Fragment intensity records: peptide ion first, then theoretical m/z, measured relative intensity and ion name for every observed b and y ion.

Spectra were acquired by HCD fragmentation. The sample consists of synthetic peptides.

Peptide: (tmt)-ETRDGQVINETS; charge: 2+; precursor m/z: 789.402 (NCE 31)
mz:207.098, height:20, label:y2
mz:508.272, height:40, label:b7++
mz:564.814, height:40, label:b8++
mz:621.836, height:70, label:b9++
mz:686.357, height:190, label:b10++
mz:731.389, height:40, label:b4
mz:736.881, height:140, label:b11++
mz:790.394, height:1000, label:y7
mz:1015.537, height:20, label:b7
mz:1128.621, height:30, label:b8

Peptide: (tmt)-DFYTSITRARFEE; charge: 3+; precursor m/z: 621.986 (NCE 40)
mz:148.060, height:170, label:y1
mz:345.197, height:500, label:b1
mz:424.171, height:30, label:y3
mz:454.733, height:30, label:y7++
mz:492.266, height:1000, label:b2
mz:511.275, height:40, label:y8++
mz:554.791, height:60, label:y9++
mz:580.273, height:60, label:y4
mz:605.315, height:60, label:y10++
mz:607.324, height:260, label:b8++
mz:642.843, height:50, label:b9++
mz:651.310, height:250, label:y5
mz:655.329, height:660, label:b3
mz:686.846, height:90, label:y11++
mz:720.893, height:20, label:b10++
mz:756.377, height:280, label:b4
mz:760.381, height:450, label:y12++
mz:843.409, height:310, label:b5
mz:956.493, height:40, label:b6
mz:1057.540, height:20, label:b7
mz:1108.575, height:20, label:y9

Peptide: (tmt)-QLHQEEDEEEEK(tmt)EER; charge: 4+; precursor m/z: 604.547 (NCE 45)
mz:175.119, height:260, label:y1
mz:304.162, height:220, label:y2
mz:304.690, height:110, label:b3++
mz:358.229, height:1000, label:b1
mz:368.719, height:130, label:b4++
mz:395.735, height:60, label:y4++
mz:433.204, height:20, label:y3
mz:433.240, height:30, label:b5++
mz:460.256, height:50, label:y5++
mz:471.313, height:780, label:b2
mz:497.761, height:20, label:b6++
mz:524.777, height:50, label:y6++
mz:555.275, height:40, label:b7++
mz:589.299, height:50, label:y7++
mz:608.372, height:260, label:b3
mz:619.796, height:20, label:b8++
mz:653.820, height:90, label:y8++
mz:711.333, height:50, label:y9++
mz:736.430, height:20, label:b4
mz:775.855, height:40, label:y10++
mz:790.462, height:10, label:y4
mz:840.376, height:30, label:y11++
mz:919.505, height:10, label:y5
mz:1048.547, height:10, label:y6
mz:1177.590, height:10, label:y7

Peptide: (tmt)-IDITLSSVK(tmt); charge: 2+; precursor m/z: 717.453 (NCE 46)
mz:343.254, height:200, label:b1
mz:376.276, height:300, label:y1
mz:458.281, height:1000, label:b2
mz:475.344, height:110, label:y2
mz:562.376, height:100, label:y3
mz:571.365, height:190, label:b3
mz:649.408, height:140, label:y4
mz:672.413, height:220, label:b4
mz:762.492, height:50, label:y5
mz:785.497, height:80, label:b5
mz:863.540, height:50, label:y6
mz:872.529, height:70, label:b6
mz:959.561, height:20, label:b7
mz:976.624, height:30, label:y7
mz:1091.651, height:20, label:y8

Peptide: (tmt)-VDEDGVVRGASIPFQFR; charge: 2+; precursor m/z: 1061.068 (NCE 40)
mz:175.119, height:930, label:y1
mz:322.187, height:170, label:y2
mz:329.239, height:250, label:b1
mz:444.266, height:650, label:b2
mz:573.308, height:120, label:b3
mz:657.846, height:100, label:b11++
mz:688.335, height:630, label:b4
mz:694.367, height:470, label:y5
mz:717.404, height:1000, label:y13++
mz:745.357, height:280, label:b5
mz:807.451, height:100, label:y6
mz:839.439, height:240, label:y15++
mz:844.425, height:350, label:b6
mz:894.483, height:110, label:y7
mz:900.478, height:100, label:b15++
mz:943.493, height:160, label:b7
mz:965.520, height:90, label:y8
mz:1022.542, height:300, label:y9